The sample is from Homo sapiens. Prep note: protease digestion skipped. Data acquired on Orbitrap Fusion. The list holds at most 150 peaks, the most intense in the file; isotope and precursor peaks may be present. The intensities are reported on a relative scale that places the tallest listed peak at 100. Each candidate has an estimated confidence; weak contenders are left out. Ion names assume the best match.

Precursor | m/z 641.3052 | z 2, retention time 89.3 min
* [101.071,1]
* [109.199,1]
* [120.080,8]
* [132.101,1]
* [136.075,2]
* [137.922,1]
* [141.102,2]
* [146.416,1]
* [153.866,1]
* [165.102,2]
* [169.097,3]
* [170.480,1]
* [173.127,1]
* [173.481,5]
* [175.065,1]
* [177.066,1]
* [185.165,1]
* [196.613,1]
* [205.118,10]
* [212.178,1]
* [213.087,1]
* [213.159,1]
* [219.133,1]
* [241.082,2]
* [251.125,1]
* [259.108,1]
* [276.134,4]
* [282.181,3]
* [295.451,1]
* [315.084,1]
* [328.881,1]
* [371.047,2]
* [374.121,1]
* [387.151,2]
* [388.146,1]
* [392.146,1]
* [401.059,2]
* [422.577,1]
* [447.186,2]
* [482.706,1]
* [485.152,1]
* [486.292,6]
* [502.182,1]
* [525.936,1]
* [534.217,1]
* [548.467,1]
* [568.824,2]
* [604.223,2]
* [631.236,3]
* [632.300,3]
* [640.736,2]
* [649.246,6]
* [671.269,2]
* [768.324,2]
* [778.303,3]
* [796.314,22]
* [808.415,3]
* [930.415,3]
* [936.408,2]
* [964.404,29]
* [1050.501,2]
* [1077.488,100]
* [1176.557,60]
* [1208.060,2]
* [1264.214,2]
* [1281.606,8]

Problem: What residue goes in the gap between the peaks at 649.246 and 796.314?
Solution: They sit 147.068 apart, and that matches phenylalanine (F) (residue mass 147.068).

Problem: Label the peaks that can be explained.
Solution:
ion	m/z
imm Q	101.07
imm F	120.08
PA-CO internal	141.10
PA internal	169.10
LV-CO internal	185.17
y2	205.12
LV internal	213.16
b2-NH3	259.11
b2	276.13
PAL internal	282.18
EED internal	374.12
QEE internal	387.15
b3-NH3	388.15
EDF internal	392.15
y5	486.29
b4	534.22
b5-H2O	631.24
precursor-H2O^2	632.30
b5	649.25
a6	768.32
b6-H2O	778.30
b6	796.31
a8	936.41
b8	964.40
b9	1077.49
b10	1176.56
precursor	1281.61

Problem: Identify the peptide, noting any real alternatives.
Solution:
1. FQEEDFPALVS (99%)